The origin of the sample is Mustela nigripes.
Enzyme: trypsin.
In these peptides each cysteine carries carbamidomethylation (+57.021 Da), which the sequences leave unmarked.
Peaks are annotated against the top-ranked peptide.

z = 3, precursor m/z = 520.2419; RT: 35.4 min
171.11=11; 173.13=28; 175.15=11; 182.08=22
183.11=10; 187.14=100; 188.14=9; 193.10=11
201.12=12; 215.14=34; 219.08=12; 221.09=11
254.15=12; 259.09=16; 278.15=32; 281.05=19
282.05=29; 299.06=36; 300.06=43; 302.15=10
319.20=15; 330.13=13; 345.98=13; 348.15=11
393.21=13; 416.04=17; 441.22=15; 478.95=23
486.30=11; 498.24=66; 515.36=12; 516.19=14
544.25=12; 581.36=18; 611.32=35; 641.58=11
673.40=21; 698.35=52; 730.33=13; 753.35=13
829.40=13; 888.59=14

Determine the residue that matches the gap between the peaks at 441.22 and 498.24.
The gap is 57.02, which matches glycine (G), residue mass 57.02.

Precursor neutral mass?
Using (m/z − 1.00728) × 3, the mass is 1557.704 Da.

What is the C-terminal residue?
Residue: lysine (K).

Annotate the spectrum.
278.15 [y2], 441.22 [y3], 498.24 [y4], 611.32 [y5], 698.35 [y6], 829.40 [y7], 215.14 [b2], 544.25 [b5], 730.33 [b7], 187.14 [a2], 171.11 [int(LG)], 173.13 [int(SL-CO)], 183.11 [int(SL-H2O)], 193.10 [int(GY-CO)], 201.12 [int(SL)], 219.08 [int(MS)], 221.09 [int(GY)], 259.09 [int(EE)]

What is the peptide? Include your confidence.
TLEEAADMSLGYMK, probability 99%

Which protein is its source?
Isoaspartyl peptidase/L-asparaginase (ASRGL1, A0A8U0T3E7, Mustela putorius), residues 243 to 256.